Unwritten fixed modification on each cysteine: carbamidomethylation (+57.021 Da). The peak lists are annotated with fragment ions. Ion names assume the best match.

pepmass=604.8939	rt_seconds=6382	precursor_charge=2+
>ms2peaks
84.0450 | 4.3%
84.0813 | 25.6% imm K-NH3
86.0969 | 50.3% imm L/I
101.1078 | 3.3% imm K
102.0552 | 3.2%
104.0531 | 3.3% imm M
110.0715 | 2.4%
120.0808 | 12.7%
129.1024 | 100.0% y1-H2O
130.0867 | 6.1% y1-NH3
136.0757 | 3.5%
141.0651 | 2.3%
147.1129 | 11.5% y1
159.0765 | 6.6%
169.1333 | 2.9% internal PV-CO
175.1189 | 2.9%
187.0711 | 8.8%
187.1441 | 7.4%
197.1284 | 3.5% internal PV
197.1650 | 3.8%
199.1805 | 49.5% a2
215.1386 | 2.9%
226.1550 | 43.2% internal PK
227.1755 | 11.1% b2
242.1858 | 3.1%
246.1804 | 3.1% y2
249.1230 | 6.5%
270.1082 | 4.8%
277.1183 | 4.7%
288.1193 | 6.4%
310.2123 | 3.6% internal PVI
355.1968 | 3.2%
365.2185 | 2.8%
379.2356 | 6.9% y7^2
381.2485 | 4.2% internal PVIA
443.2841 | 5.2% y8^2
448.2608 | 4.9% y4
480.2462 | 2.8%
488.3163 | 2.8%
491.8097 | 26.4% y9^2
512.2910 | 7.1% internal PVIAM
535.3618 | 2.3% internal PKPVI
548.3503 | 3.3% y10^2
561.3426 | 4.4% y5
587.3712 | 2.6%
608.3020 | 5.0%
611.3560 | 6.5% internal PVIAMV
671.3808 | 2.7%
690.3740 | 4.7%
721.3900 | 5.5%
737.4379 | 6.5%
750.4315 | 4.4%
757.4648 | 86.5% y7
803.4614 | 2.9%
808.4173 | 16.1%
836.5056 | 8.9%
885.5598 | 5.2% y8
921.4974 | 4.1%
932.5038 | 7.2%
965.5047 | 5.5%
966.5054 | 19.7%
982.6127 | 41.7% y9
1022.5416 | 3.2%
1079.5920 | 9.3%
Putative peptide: IIPKPVIAMVK, very strong
Modified residues: none
Calculated monoisotopic mass: 1207.7726 Da
Bonds covered: 8 of 10
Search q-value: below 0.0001
Neutral mass: 1207.773 Da
Residues the ladder does not order: P5-V6, A8-M9
Likely interfering peptide: GETLSIQDFAK/2 at m/z 604.81, with 187.0711 b2, 288.1193 b3, 365.2185 y3, 480.2462 y4, 608.3020 y5, 721.3900 y6, 808.4173 y7

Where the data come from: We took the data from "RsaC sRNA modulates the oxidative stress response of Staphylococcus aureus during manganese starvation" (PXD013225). Sample source (organism): Staphylococcus aureus. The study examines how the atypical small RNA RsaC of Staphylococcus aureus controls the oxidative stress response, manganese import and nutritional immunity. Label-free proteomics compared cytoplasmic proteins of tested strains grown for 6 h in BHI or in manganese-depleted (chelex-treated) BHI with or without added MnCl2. The sample: material: cytoplasmic proteins; method: label-free nanoLC-MS/MS. The protein sample was treated with trypsin for digestion.